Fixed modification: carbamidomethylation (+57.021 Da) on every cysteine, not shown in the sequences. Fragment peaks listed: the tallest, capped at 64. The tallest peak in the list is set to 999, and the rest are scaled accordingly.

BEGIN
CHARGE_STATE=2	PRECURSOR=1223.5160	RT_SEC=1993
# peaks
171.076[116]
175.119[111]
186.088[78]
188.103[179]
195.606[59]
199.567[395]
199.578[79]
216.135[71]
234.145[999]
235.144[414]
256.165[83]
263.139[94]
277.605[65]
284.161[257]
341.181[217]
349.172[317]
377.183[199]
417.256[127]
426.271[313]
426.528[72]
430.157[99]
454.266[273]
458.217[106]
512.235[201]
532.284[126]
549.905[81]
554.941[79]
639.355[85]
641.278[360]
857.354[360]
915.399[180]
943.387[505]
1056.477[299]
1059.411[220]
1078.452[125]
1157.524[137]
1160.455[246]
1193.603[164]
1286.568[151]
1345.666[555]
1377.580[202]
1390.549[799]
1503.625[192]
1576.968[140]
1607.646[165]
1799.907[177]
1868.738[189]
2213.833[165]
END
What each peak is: 234.15 -> y2 +SK, 349.17 -> y3 +D, 512.24 -> y4 +Y, 641.28 -> y5 +E, 857.35 -> y7 +TD, 1059.41 -> y9 +SD, 1160.46 -> y10 +T, 1390.55 -> y12 +TE, 1503.63 -> y13 +L, 263.14 -> b2 +YV, 377.18 -> b3 +N, 943.39 -> b8, 1056.48 -> b9 +L, 1157.52 -> b10 +T, 1286.57 -> b11 +E, 216.14 -> y2-H2O, 235.14 -> a2, 915.40 -> a8, 186.09 -> internal NA, 430.16 -> internal NAED
Matches:
- YVNAEDNHLTETSDTDEYDSK [0.99]
PTMs: none; Molecular formula: C101H148N26O45; Matched intensity: 56%; Bonds covered: 12 of 20; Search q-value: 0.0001; Neutral mass: 2445.017 Da

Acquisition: Taxon: Schistosoma mansoni. Conditions of this sample: material: esophageal fragment; time: adult, 45 days after mouse infection. Proteins were digested with trypsin.